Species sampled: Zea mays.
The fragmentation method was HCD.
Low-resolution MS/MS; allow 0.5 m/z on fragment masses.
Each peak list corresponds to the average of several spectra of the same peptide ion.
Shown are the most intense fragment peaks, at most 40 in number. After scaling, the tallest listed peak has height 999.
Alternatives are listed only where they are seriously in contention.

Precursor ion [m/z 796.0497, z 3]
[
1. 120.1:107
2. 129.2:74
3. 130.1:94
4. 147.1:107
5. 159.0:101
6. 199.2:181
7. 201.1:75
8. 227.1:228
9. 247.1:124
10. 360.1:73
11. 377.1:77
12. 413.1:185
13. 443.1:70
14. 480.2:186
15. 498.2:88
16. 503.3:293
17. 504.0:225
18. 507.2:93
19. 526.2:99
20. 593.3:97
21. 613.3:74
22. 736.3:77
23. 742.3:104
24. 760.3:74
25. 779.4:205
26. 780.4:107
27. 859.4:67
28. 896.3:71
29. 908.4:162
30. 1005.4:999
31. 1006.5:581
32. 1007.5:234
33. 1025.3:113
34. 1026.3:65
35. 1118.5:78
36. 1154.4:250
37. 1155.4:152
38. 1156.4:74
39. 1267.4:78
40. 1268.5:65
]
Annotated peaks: 147.1 y1 | 480.2 y4 | 593.3 y5 | 779.4 y6 | 908.4 y7 | 1005.4 y8 | 503.3 y8(2+) | 1118.5 y9 | 247.1 b2 | 360.1 b3 | 507.2 b4 | 1268.5 b10 | 129.2 y1-H2O | 130.1 y1-NH3 | 736.3 y12-H2O(2+) | 120.1 F immonium | 159.0 W immonium | 780.4 y6 13C | 1006.5 y8 13C
Peptide: VFIM[+15.9949]DN[+0.9840]C[+57.0215]EELIPEWLSFVK, probability 0.99
Calculated mass: 2385.1273 Da; Matched intensity: 58%; Backbone bonds with an ion: 10 of 18; Order taken from the database: V1-F2, D5-L10, S16-V18